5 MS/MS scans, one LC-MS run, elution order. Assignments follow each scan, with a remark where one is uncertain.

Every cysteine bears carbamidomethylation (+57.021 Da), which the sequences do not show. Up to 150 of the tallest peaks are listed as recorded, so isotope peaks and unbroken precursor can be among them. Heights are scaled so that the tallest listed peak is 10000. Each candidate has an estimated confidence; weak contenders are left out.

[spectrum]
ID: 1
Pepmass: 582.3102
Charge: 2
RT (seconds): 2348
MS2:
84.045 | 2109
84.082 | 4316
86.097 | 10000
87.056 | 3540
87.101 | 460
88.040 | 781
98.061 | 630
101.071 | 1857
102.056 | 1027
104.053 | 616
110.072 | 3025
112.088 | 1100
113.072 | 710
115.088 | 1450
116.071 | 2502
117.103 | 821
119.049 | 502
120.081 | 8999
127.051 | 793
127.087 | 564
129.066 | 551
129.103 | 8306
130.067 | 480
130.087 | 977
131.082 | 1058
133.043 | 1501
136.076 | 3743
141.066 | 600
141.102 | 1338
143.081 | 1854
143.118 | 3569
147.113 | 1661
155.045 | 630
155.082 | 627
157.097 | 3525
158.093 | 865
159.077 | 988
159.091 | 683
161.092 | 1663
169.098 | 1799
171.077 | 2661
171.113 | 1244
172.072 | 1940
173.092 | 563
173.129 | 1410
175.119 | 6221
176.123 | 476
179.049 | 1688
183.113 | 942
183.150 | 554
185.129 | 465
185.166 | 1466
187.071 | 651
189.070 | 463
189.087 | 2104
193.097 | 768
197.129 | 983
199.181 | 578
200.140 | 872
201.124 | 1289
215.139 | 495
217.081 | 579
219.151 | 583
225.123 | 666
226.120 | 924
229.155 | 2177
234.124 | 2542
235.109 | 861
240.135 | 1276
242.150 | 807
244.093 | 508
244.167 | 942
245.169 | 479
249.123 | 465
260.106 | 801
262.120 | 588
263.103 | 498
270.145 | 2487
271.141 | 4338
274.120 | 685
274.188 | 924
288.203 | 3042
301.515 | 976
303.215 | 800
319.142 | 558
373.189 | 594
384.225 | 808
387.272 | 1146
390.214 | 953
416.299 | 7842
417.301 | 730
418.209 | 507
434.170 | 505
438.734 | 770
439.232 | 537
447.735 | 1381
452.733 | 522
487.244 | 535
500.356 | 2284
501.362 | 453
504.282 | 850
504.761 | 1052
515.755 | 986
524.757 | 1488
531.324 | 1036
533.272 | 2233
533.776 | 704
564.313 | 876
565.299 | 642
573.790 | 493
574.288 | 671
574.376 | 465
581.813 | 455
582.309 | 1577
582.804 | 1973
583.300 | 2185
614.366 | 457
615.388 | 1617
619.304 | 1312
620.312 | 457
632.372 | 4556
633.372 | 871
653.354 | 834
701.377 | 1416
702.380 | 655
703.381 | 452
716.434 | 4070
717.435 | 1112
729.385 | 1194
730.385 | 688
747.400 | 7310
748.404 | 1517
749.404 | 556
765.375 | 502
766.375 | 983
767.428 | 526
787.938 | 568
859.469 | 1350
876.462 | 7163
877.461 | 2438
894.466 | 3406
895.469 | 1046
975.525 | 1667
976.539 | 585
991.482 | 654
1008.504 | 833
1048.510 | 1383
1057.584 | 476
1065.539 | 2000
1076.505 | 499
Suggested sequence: STVCTDILVR
Posterior probability: 99%
Competing matches: none
Mods: only the fixed ones
Interpreted peaks: 86.10 = imm L/I; 87.10 = imm L/I isotope; 88.04 = imm D; 112.09 = imm R-NH3; 133.04 = imm C(cam); 158.09 = y1-NH3; 161.09 = a2; 171.08 = b2-H2O; 175.12 = y1; 176.12 = y1 isotope; 189.09 = b2; 270.15 = b3-H2O; 274.19 = y2; 387.27 = y3; 438.73 = y7^2+; 439.23 = y7^2+ isotope; 500.36 = y4; 501.36 = y4 isotope; 573.79 = precursor-NH3^2+; 574.29 = precursor-NH3^2+ isotope; 582.31 = precursor^2+; 615.39 = y5; 716.43 = y6; 717.44 = y6 isotope; 876.46 = y7; 877.46 = y7 isotope; 975.53 = y8

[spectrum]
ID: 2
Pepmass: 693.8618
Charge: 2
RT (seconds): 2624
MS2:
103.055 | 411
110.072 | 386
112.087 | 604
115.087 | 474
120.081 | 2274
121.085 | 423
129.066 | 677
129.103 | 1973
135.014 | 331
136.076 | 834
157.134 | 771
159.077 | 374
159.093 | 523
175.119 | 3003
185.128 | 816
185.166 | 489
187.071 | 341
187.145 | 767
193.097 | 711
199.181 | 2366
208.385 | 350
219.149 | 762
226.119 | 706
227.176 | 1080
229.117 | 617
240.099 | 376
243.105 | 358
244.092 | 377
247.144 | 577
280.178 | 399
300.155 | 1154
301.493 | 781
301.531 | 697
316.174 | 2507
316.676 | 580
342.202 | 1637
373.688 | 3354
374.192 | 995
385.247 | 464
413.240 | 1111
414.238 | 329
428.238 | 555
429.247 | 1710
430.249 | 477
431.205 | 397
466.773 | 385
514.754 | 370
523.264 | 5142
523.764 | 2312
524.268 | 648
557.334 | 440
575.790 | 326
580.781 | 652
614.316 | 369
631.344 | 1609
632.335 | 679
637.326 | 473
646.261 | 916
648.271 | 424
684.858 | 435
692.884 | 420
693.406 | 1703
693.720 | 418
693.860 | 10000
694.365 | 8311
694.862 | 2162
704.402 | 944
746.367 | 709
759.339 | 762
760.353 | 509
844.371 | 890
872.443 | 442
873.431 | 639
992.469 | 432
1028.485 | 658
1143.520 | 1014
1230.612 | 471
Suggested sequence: ILDAIDDWNRR
Posterior probability: 99%
Competing matches: none
Mods: none
Interpreted peaks: 112.09 = imm R-NH3; 157.13 = internal-AI-CO; 159.08 = internal-DA-CO; 159.09 = imm W; 175.12 = y1; 185.13 = internal-AI; 187.07 = internal-DA; 199.18 = a2; 227.18 = b2; 229.12 = internal-LD; 300.16 = internal-LDA; 342.20 = b3; 373.69 = y5^2+; 374.19 = y5^2+ isotope; 385.25 = a4; 413.24 = b4; 428.24 = y3-NH3; 431.21 = y6^2+; 514.75 = y8-NH3^2+; 523.26 = y8^2+; 523.76 = y8^2+ isotope; 524.27 = y8^2+ 2nd isotope; 580.78 = y9^2+; 614.32 = y4-NH3; 631.34 = y4; 684.86 = precursor-H2O^2+; 693.86 = precursor^2+; 694.37 = precursor^2+ isotope; 694.86 = precursor^2+ 2nd isotope; 746.37 = y5; 844.37 = y6-NH3; 1028.49 = y8-NH3; 1143.52 = y9-NH3

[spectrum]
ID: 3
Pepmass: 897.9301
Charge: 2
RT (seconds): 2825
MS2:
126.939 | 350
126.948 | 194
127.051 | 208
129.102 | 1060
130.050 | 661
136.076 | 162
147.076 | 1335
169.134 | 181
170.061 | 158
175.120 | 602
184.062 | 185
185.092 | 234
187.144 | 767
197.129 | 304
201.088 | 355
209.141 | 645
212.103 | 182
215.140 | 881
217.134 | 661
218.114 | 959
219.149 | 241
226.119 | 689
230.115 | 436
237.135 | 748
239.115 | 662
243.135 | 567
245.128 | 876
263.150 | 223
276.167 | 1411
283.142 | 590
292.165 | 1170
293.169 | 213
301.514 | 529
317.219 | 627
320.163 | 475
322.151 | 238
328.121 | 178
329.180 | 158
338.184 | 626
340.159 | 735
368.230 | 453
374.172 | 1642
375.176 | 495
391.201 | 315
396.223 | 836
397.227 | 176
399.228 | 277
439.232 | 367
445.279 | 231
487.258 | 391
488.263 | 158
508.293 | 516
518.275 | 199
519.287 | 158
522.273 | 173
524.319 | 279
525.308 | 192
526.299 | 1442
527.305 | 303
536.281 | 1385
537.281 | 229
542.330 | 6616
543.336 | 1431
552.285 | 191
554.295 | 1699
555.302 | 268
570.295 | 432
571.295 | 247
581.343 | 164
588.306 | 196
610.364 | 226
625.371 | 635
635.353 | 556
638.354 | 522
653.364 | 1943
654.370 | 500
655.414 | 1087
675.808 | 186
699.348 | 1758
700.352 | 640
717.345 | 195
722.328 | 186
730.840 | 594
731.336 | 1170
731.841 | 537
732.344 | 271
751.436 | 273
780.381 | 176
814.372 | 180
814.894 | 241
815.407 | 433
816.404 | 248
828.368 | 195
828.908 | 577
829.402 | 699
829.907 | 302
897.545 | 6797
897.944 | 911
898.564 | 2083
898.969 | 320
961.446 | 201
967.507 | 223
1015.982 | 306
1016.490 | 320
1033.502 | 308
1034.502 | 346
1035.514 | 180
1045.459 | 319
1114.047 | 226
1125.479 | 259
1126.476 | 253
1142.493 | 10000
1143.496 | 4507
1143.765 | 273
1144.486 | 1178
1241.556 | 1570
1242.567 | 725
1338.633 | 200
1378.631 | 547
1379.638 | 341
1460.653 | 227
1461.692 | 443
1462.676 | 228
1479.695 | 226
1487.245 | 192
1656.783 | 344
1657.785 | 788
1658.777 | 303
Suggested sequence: TLTTHVPCADFFETR
Posterior probability: 99%
Competing matches: none
Mods: only the fixed ones
Interpreted peaks: 175.12 = y1; 187.14 = a2; 197.13 = b2-H2O; 215.14 = b2; 276.17 = y2; 338.18 = internal-THV; 399.23 = b4-H2O; 439.23 = internal-TTHV; 526.30 = a5; 527.31 = a5 isotope; 536.28 = b5-H2O; 537.28 = b5-H2O isotope; 552.29 = y4; 554.30 = b5; 555.30 = b5 isotope; 625.37 = a6; 635.35 = b6-H2O; 653.36 = b6; 654.37 = b6 isotope; 699.35 = y5; 700.35 = y5 isotope; 731.34 = y12-H2O^2+; 731.84 = y12-H2O^2+ isotope; 732.34 = y12-H2O^2+ 2nd isotope; 814.37 = y6; 1045.46 = y8; 1125.48 = y9-NH3; 1126.48 = y9-NH3 isotope; 1142.49 = y9; 1143.50 = y9 isotope; 1241.56 = y10; 1242.57 = y10 isotope; 1378.63 = y11; 1379.64 = y11 isotope; 1479.70 = y12

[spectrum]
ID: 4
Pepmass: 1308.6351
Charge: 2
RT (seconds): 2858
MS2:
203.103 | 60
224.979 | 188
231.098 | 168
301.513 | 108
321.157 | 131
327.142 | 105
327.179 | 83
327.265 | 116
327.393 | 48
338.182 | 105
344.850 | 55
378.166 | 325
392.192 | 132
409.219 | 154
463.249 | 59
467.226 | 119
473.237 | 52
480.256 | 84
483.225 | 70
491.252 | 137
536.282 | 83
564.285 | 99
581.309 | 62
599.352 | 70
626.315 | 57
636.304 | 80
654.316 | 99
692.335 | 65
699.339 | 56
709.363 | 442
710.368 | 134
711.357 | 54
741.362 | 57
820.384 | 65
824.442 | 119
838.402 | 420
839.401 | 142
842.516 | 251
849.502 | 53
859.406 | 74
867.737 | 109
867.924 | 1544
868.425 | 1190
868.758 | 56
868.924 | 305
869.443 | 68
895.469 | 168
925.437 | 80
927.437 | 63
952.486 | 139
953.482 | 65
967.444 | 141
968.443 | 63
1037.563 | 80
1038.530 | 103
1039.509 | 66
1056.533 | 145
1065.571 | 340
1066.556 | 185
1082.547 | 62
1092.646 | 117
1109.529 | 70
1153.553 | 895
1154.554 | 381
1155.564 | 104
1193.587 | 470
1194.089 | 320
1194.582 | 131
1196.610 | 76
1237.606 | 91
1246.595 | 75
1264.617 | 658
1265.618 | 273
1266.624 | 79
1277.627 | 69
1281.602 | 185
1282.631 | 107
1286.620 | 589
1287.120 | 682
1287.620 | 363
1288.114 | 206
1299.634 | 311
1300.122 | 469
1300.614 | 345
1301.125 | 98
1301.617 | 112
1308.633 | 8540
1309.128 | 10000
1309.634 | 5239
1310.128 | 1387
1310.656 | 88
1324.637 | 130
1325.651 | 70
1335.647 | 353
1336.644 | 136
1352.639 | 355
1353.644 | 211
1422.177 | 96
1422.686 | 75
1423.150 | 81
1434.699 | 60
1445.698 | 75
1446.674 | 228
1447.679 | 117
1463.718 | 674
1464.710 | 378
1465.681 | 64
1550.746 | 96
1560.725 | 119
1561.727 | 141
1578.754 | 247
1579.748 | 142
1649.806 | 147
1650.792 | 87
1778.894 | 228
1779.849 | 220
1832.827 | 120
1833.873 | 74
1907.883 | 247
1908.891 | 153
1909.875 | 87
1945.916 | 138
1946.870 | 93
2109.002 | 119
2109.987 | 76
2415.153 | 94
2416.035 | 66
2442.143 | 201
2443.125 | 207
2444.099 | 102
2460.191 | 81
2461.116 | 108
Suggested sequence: TEFLYLDRDQAPTVEEQTAAYR
Posterior probability: 99%
Competing matches: none
Mods: none
Interpreted peaks: 203.10 = a2; 231.10 = b2; 321.16 = y2-NH3; 338.18 = y2; 378.17 = b3; 392.19 = y3-NH3; 409.22 = y3; 473.24 = b4-H2O; 480.26 = y4; 491.25 = b4; 564.29 = y5-NH3; 581.31 = y5; 626.32 = a5; 636.30 = b5-H2O; 654.32 = b5; 692.34 = y6-NH3; 709.36 = y6; 710.37 = y6 isotope; 820.38 = y7-H2O; 838.40 = y7; 839.40 = y7 isotope; 859.41 = y15-NH3^2+; 867.92 = y15^2+; 868.43 = y15^2+ isotope; 868.92 = y15^2+ 2nd isotope; 925.44 = y16^2+; 967.44 = y8; 968.44 = y8 isotope; 1038.53 = b8; 1153.55 = b9; 1154.55 = b9 isotope; 1155.56 = b9 2nd isotope; 1193.59 = y20^2+; 1194.09 = y20^2+ isotope; 1194.58 = y20^2+ 2nd isotope; 1246.60 = y11-H2O; 1264.62 = y11; 1265.62 = y11 isotope; 1266.62 = y11 2nd isotope; 1281.60 = b10; 1299.63 = precursor-H2O^2+; 1308.63 = precursor^2+; 1309.13 = precursor^2+ isotope; 1309.63 = precursor^2+ 2nd isotope; 1310.13 = precursor^2+ 3rd isotope; 1335.65 = y12; 1336.64 = y12 isotope; 1352.64 = b11; 1353.64 = b11 isotope; 1445.70 = y13-H2O; 1446.67 = y13-NH3; 1447.68 = y13-NH3 isotope; 1463.72 = y13; 1464.71 = y13 isotope; 1550.75 = b13; 1560.73 = y14-H2O; 1561.73 = y14-NH3; 1578.75 = y14; 1579.75 = y14 isotope; 1649.81 = b14; 1778.89 = b15; 1832.83 = y16-NH3; 1907.88 = b16; 1908.89 = b16 isotope; 1945.92 = y17-NH3; 2109.00 = y18-NH3; 2442.14 = b21

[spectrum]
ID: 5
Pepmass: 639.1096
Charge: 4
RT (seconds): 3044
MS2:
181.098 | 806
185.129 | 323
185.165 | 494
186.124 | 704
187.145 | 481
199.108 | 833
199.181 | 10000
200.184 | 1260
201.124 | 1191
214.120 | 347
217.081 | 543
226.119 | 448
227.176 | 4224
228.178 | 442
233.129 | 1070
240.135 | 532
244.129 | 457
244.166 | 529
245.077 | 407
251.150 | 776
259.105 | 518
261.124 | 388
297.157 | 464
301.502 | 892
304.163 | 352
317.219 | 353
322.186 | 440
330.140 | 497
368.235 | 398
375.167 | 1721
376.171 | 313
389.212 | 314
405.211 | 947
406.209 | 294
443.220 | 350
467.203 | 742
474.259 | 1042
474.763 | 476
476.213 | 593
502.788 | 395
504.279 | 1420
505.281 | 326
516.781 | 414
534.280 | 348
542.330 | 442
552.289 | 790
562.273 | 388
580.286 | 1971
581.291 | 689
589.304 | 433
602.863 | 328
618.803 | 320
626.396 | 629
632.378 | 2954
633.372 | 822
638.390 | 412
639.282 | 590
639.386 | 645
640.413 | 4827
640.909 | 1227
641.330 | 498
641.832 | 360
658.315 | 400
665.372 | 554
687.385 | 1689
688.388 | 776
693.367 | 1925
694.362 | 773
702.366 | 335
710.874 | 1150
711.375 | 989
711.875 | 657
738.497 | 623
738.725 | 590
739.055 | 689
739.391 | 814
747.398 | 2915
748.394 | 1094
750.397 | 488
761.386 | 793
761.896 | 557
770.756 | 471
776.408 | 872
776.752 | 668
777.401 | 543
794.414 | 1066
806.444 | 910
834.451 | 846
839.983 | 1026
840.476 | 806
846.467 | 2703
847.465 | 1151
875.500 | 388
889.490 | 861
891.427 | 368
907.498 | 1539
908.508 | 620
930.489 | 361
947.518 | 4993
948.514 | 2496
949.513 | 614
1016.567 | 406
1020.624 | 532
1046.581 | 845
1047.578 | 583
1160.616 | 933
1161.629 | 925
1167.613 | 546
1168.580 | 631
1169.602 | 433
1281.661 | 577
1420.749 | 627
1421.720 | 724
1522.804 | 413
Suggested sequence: LLISGNAHLITPYNVTVDKVTER
Posterior probability: 70%
Competing matches: LLISGNAHIITPYNVTVDKVTER, 25%
Mass alone cannot separate the I and L versions.
Interpreted peaks (best match): 181.10 = internal-TP-H2O; 186.12 = internal-NV-CO; 199.11 = internal-TP; 199.18 = a2; 200.18 = a2 isotope; 201.12 = internal-IS; 214.12 = internal-NV; 227.18 = b2; 228.18 = b2 isotope; 233.13 = internal-PY-CO; 244.13 = y4-NH3^2+; 251.15 = internal-HL; 259.11 = internal-SGN; 261.12 = internal-PY; 304.16 = y2; 322.19 = internal-AHL; 330.14 = internal-SGNA; 375.17 = internal-PYN; 376.17 = internal-PYN isotope; 405.21 = y3; 474.26 = y8^2+; 474.76 = y8^2+ isotope; 476.21 = internal-TPYN; 504.28 = y4; 505.28 = y4 isotope; 632.38 = y5; 702.37 = y12-NH3^2+; 710.87 = y12^2+; 711.38 = y12^2+ isotope; 711.88 = y12^2+ 2nd isotope; 738.73 = y20^3+; 739.06 = y20^3+ isotope; 739.39 = y20^3+ 2nd isotope; 747.40 = y6; 761.39 = y13^2+; 776.41 = y21^3+; 806.44 = b8; 846.47 = y7; 847.47 = y7 isotope; 930.49 = y8-NH3; 947.52 = y8; 948.51 = y8 isotope; 949.51 = y8 2nd isotope; 1016.57 = b19-H2O^2+; 1046.58 = y9; 1047.58 = y9 isotope; 1160.62 = y10; 1161.63 = y10 isotope; 1420.75 = y12

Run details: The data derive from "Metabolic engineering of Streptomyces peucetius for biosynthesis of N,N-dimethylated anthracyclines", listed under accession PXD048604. The material is from Streptomyces peucetius subsp. caesius. Digested with trypsin. These are HCD spectra acquired on Q Exactive HF.